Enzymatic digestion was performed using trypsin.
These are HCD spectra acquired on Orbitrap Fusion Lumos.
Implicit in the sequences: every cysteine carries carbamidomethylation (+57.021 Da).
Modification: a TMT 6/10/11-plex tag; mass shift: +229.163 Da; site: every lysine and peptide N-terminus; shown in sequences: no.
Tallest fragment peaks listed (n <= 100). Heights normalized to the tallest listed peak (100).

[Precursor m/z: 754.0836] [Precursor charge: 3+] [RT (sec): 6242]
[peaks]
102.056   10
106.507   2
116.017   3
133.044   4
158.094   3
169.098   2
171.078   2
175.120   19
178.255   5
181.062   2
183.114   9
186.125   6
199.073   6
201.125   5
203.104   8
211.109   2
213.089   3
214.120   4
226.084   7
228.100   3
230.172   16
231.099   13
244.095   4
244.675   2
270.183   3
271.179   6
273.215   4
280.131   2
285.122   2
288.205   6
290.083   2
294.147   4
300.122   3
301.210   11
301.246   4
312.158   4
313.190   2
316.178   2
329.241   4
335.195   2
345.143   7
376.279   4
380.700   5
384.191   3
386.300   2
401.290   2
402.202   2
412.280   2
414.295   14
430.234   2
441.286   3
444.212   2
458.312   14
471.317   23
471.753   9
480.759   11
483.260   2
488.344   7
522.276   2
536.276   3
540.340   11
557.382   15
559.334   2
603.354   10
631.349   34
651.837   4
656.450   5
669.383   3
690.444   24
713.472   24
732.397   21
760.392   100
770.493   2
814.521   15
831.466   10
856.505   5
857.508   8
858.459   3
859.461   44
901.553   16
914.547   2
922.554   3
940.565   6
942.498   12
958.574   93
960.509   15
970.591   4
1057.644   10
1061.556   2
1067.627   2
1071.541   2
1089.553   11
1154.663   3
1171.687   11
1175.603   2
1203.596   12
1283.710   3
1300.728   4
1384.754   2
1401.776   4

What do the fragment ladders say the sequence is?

With a charge of 3+, the precursor at m/z 754.0836 amounts to 2259.229 Da as a neutral molecule.

y-ion ladder, read starting at the C-terminus, from H2O plus a proton (19.018):
y1 175.120: +156.102 = R
y2 288.205: +113.085 = L/I
y3 401.290: +113.085 = L/I
y4 458.312: +57.022 = G
y5 557.382: +99.070 = V
y6 656.450: +99.068 = V
y7 713.472: +57.022 = G
y8 814.521: +101.049 = T
y9 901.553: +87.032 = S
y10 958.574: +57.021 = G
y11 1057.644: +99.070 = V
y12 1171.687: +114.043 = N
y13 1300.728: +129.041 = E
y14 1401.776: +101.048 = T
Subtract the last y ion from the whole peptide (MH+): 858.46 = a stretch that the mass alone does not identify

Start at 1.007 (a proton) and follow the b series from the N-terminus:
b1 301.210: +300.203 = A with the terminal +229.16
b2 414.295: +113.085 = L/I
b3 471.317: +57.022 = G
b4 631.349: +160.032 = C(+57.02)
b5 760.392: +129.043 = E
b6 859.461: +99.069 = V
b7 960.509: +101.048 = T
b8 1089.553: +129.044 = E
b9 1203.596: +114.043 = N

Peptide match ALGCEVTENVGSTGVVGLLR; calc. mass 2259.210 Da. The steps do not tell L from I, so the letters chosen there are not shown by the ladders.

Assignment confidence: very strong
Labelled peaks:
  175.12 y1
  288.21 y2
  401.29 y3
  458.31 y4
  557.38 y5
  656.45 y6
  713.47 y7
  814.52 y8
  901.55 y9
  958.57 y10
  1057.64 y11
  1171.69 y12
  1300.73 y13
  1401.78 y14
  301.21 b1
  414.30 b2
  471.32 b3
  631.35 b4
  760.39 b5
  859.46 b6
  960.51 b7
  1089.55 b8
  1203.60 b9
  158.09 y1-NH3
  271.18 y2-NH3
  441.29 y4-NH3
  940.57 y10-H2O
  1154.66 y12-NH3
  1283.71 y13-NH3
  1384.75 y14-NH3
  942.50 b7-H2O
  1071.54 b8-H2O
  273.22 a1
  386.30 a2
  603.35 a4
  732.40 a5
  831.47 a6
  1061.56 a8
  1175.60 a9
  183.11 int(VT-H2O)
  186.13 int(NV-CO)
  201.13 int(VT)
  203.10 int(TE-CO)
  213.09 int(TE-H2O)
  214.12 int(NV)
  226.08 int(EN-H2O)
  231.10 int(TE)
  244.10 int(EN)
  270.18 int(VGL)
  290.08 int(CE)
  313.19 int(GVVG)
  345.14 int(TEN)
  444.21 int(VTEN)
  102.06 immonium E
  133.04 immonium C(cam)
  230.17 cleaved tag